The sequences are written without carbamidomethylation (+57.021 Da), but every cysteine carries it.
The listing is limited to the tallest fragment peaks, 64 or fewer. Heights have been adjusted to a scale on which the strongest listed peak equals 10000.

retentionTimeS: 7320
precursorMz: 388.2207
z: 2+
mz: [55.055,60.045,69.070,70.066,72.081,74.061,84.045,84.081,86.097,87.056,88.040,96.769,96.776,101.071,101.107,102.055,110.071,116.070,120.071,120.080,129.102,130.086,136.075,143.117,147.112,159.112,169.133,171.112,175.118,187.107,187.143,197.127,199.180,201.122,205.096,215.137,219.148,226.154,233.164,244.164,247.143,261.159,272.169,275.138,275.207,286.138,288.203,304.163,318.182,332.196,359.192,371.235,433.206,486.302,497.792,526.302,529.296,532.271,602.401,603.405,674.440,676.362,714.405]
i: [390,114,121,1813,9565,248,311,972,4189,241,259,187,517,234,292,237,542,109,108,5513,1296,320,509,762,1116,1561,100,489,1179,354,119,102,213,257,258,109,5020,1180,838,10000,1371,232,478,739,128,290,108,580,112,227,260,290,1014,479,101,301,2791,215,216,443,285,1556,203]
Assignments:
147.112,y1 +K
244.164,y2 +P
359.192,y3 +D
529.296,y5 +GL
676.362,y6 +F
247.143,b2 +VF
304.163,b3 +G
532.271,b5 +LD
129.102,y1-H2O
130.086,y1-NH3
226.154,y2-H2O
219.148,a2
143.117,int GL-CO
171.112,int GL
205.096,int FG
286.138,int GLD
433.206,int FGLD
70.066,imm P
72.081,imm V
84.081,imm K-NH3
86.097,imm L/I
88.040,imm D
101.107,imm K
120.080,imm F
Candidate peptides: {"VFGLDPK": "99%"}
Theoretical neutral mass: 774.4276 Da
Error: -1.0 ppm
Bond coverage: 6 of 6
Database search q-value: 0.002
Measured neutral mass: 774.427 Da
Peptide ends: one end was not made by the enzyme
Residues the ladder does not order: none

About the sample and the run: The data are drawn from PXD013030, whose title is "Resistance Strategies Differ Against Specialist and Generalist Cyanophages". Sample conditions: organism: Synechococcus; treatment: cyanophage infection. Proteolytic enzyme: trypsin. Acquired on Q Exactive with HCD.